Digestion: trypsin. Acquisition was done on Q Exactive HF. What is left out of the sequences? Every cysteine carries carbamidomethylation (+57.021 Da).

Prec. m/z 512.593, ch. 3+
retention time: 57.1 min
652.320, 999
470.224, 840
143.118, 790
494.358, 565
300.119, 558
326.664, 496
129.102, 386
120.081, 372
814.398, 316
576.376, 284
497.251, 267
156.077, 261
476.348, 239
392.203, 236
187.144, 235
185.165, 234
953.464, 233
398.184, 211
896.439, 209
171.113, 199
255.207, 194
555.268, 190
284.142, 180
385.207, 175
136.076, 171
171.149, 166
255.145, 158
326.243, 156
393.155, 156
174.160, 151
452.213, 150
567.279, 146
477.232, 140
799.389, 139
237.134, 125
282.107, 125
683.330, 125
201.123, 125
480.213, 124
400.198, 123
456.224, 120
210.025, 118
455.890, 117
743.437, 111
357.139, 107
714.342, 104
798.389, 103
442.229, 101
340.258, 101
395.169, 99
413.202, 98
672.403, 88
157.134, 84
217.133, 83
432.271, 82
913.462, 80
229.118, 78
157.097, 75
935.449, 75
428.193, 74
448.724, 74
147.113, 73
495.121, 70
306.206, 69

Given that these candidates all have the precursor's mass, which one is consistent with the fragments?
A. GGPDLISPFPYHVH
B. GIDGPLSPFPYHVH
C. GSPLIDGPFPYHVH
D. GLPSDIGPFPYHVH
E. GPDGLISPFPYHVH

D (GLPSDIGPFPYHVH). Matched b and y ions: 10 for A, 12 for B, 12 for C, 15 for D and 10 for E.

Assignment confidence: almost certain
Peak annotations:
156.08: y_1
255.15: y_2
392.20: y_3
555.27: y_4
652.32: y_5
326.66: y_5^2+
799.39: y_6
400.20: y_6^2+
896.44: y_7
448.72: y_7^2+
953.46: y_8
477.23: y_8^2+
683.33: y_12^2+
455.89: y_12^3+
171.11: b_2
470.22: b_5
237.13: y_2-H2O
452.21: b_5-H2O
143.12: a_2
442.23: a_5
201.12: DI-CO internal
229.12: DI internal
282.11: PSD-H2O internal
300.12: PSD internal
398.18: PYH internal
413.20: LPSD internal
497.25: PYHV internal
567.28: PSDIGP internal
120.08: Imm-F
136.08: Imm-Y
456.22: y_12^3+ 13C